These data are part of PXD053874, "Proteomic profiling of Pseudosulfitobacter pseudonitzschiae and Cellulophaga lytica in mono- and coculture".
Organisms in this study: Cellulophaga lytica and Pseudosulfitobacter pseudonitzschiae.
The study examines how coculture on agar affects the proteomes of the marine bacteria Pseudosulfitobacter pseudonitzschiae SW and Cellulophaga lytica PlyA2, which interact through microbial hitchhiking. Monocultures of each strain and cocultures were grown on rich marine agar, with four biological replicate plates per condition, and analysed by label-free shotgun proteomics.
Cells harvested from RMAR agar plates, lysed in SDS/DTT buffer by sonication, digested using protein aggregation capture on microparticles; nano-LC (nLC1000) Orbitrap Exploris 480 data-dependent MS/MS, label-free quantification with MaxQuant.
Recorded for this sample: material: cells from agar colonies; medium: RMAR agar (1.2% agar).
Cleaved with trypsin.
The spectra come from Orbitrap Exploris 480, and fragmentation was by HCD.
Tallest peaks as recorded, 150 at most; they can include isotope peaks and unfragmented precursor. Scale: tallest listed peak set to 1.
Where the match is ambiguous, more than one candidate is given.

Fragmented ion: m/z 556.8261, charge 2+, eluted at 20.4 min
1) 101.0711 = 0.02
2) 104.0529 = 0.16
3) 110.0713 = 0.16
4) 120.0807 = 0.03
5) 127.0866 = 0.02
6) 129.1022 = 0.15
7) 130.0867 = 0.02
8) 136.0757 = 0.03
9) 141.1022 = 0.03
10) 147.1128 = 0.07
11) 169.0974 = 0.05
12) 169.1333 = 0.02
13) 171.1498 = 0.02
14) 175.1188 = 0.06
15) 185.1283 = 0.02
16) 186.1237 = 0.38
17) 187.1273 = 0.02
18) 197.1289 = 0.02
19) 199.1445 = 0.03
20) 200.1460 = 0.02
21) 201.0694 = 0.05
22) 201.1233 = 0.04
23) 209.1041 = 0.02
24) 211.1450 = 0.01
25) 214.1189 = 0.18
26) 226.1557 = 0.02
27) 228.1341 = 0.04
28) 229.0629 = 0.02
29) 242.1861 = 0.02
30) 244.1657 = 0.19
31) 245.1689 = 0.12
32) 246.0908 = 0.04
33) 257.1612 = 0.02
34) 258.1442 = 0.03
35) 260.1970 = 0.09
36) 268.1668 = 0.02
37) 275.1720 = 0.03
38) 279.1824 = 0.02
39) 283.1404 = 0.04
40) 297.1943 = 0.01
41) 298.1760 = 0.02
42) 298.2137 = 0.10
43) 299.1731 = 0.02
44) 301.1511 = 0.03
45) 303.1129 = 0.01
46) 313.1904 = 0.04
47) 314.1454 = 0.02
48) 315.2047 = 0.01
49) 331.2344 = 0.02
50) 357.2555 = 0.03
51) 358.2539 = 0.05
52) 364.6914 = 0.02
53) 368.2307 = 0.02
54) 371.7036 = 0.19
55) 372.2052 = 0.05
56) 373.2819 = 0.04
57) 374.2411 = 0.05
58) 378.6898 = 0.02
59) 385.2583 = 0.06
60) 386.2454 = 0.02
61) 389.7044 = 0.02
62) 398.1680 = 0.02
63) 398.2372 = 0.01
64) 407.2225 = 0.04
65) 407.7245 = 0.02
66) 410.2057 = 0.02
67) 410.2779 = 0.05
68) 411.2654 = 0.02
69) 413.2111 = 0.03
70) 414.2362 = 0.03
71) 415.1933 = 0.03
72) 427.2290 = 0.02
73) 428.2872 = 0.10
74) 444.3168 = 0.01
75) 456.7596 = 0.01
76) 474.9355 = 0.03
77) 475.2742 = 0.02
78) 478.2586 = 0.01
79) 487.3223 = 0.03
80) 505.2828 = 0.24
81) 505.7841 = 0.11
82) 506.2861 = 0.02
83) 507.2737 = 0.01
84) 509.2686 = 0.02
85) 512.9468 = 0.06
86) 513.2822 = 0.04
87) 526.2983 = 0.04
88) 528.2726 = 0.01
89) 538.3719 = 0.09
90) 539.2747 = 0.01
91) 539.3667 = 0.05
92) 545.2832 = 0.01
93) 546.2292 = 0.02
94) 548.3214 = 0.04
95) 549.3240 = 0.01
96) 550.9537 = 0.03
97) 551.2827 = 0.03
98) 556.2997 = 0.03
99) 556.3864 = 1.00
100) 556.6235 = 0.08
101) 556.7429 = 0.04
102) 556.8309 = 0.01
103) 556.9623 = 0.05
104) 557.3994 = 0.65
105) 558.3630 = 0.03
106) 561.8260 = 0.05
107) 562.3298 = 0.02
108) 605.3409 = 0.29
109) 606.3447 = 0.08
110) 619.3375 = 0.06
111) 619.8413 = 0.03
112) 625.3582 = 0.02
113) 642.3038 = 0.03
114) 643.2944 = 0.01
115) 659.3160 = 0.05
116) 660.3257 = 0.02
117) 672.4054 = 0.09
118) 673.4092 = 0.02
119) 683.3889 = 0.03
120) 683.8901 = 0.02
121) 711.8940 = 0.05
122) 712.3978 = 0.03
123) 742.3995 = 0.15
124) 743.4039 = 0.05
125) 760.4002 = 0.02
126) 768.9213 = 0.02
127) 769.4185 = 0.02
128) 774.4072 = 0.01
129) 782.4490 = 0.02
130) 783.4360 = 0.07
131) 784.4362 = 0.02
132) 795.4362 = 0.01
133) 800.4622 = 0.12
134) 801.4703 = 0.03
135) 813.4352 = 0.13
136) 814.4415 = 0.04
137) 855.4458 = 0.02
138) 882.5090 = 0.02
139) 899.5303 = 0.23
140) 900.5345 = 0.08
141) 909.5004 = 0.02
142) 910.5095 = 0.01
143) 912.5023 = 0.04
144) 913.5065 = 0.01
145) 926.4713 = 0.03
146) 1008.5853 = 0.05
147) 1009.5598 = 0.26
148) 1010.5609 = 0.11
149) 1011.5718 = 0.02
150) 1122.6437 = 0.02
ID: NVVQNALVQK
How sure: high, 99%
Modifications: none; Elemental formula: C48H85N15O15; Monoisotopic mass: 1111.6350 Da; Matched intensity: 20%; Bond coverage: 7 of 9; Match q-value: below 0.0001; Protein's organism: Cellulophaga lytica; Order not fixed by the main ion series: N1-V2, N5-A6
Fragment ions:
a2 186.1237
y8 899.5303
b2 214.1189
y1-H2O 129.1022
y7 800.4622
y6 672.4054
y8 isotope 900.5345
y7-NH3 783.4360
y1 147.1128
y3 374.2411
b3 313.1904
y7 isotope 801.4703
y4 487.3223
y2 275.1720
y2-NH3 258.1442
y1-NH3 130.0867
y6 isotope 673.4092
internal-NAL 299.1731
a2 isotope 187.1273
internal-QNAL 427.2290
y2-H2O 257.1612
y8-NH3 882.5090
y7-NH3 isotope 784.4362
internal-QNA 314.1454
Q immonium 101.0711
internal-NALV 398.2372